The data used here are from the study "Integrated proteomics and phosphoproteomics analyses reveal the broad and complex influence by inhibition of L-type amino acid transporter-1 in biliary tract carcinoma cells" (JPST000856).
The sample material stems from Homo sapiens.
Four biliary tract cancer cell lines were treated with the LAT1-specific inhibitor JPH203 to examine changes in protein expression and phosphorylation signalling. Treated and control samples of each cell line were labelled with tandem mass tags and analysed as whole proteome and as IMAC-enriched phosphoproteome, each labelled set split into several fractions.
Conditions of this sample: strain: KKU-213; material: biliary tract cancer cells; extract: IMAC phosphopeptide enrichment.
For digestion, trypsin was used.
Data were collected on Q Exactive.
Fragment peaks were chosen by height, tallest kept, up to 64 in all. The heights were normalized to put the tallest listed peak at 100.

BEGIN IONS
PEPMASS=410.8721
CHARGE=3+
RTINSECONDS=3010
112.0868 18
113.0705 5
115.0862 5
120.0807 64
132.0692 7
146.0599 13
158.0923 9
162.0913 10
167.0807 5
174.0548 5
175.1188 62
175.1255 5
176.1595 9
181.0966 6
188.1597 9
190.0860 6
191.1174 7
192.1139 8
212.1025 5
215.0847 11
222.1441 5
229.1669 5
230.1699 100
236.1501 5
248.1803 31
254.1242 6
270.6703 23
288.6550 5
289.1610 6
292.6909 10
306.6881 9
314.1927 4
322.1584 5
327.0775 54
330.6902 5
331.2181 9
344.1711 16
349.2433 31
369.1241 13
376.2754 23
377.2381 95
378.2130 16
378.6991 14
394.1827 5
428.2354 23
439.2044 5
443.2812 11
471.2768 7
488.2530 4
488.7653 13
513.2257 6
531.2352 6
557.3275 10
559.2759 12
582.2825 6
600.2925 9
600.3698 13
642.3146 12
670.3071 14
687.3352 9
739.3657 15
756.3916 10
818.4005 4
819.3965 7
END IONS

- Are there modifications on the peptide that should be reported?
  Yes: a TMT 6/10/11-plex tag on the N-terminus and phosphorylation on T3.

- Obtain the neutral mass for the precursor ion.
  The calculation (m/z − 1.00728) × 3 returns 1229.594 Da.

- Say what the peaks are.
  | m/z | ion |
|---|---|
| 112.0868 | imm R-NH3 |
| 120.0807 | imm F |
| 158.0923 | y1-NH3+ |
| 175.1188 | y1+ |
| 230.1699 | cleaved tag |
| 288.6550 | y4++ |
| 314.1927 | y2-NH3+ |
| 331.2181 | y2+ |
| 349.2433 | a1+ |
| 377.2381 | b1+ |
| 378.2130 | parent-H3PO4+++ |
| 378.6991 | y6-H3PO4++ |
| 428.2354 | y3-NH3+ |
| 557.3275 | b3-H3PO4+ |
| 559.2759 | y4-NH3+ |
| 756.3916 | y6-H3PO4+ |

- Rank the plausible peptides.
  {"(tmt)-FPT(ph)MNRR": "confident"}

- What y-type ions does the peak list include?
  y1, y2 and y4.